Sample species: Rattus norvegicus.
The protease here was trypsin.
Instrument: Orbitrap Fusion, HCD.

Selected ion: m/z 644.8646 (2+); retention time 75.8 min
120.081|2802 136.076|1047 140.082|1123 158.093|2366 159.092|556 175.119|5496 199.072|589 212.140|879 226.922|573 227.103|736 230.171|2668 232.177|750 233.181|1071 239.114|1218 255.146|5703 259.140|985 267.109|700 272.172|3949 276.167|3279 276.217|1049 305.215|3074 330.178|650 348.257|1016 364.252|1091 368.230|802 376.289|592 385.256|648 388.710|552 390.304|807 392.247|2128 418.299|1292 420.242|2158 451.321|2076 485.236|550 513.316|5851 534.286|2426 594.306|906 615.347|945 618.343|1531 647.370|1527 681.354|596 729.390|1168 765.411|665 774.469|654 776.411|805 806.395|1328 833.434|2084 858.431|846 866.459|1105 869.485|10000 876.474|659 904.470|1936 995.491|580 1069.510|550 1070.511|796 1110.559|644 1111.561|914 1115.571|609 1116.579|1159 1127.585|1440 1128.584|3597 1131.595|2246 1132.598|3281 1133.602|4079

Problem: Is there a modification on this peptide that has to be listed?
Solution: Yes, this peptide carries a TMTpro tag on the N-terminus.

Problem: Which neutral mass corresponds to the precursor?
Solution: The calculation (m/z − 1.00728) × 2 returns 1287.715 Da.

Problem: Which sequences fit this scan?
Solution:
  (tmtpro)-DGGIEGALPR (high)

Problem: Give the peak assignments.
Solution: 175.119 -> y1; 272.172 -> y2; 385.256 -> y3; 513.316 -> y5; 869.485 -> y9; 420.242 -> b1; 534.286 -> b3; 647.370 -> b4; 776.411 -> b5; 833.434 -> b6; 904.470 -> b7; 158.093 -> y1-NH3; 255.146 -> y2-NH3; 368.230 -> y3-NH3; 392.247 -> a1; 876.474 -> a7; 305.215 -> whole tag

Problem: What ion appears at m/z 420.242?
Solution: The peak at m/z 420.242 is the ion b1, which here means the first residue (D), charge 1+.